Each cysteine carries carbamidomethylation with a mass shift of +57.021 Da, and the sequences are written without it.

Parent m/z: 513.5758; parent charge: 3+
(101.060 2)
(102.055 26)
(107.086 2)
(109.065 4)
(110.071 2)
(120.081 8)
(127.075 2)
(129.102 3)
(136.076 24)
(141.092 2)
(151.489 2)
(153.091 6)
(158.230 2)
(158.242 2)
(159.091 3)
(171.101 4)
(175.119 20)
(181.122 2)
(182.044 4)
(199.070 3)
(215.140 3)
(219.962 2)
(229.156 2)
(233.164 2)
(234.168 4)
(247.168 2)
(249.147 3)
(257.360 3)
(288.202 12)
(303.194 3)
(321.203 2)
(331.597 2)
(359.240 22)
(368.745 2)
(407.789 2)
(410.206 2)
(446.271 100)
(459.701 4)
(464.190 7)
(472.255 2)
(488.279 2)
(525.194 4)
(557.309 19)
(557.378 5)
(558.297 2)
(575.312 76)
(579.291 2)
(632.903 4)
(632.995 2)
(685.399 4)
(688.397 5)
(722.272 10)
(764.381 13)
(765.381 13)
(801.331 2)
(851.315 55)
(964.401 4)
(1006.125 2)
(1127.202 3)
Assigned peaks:
ion	m/z
y1	175.12
y2	288.20
y3	359.24
y4	446.27
y5	575.31
y6	688.40
b3	464.19
b5	722.27
b6	851.32
b7	964.40
y5-H2O	557.31
internal HEEE	525.19
imm E	102.06
imm H	110.07
imm Y	136.08
Match: YYHEEELESALR, probability 0.99
PTMs: none
Formula: C68H99N17O24
Theoretical neutral mass: 1537.7049 Da
Precursor mass error: +0.4 ppm
Explained intensity: 72%
Bond coverage: 8 of 11
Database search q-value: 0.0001
Measured neutral mass: 1537.706 Da
Order taken from the database: Y1-H3

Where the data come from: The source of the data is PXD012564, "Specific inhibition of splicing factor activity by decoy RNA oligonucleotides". Sample species: Homo sapiens. Sample details: strain: HEK293; material: nuclear extract; extract: biotinylated RNA oligonucleotide pull-down. Protease used: trypsin. The instrument used was Q Exactive. These are deconvoluted peaks, so an ion of higher charge, the precursor included, can appear at its 1+ m/z.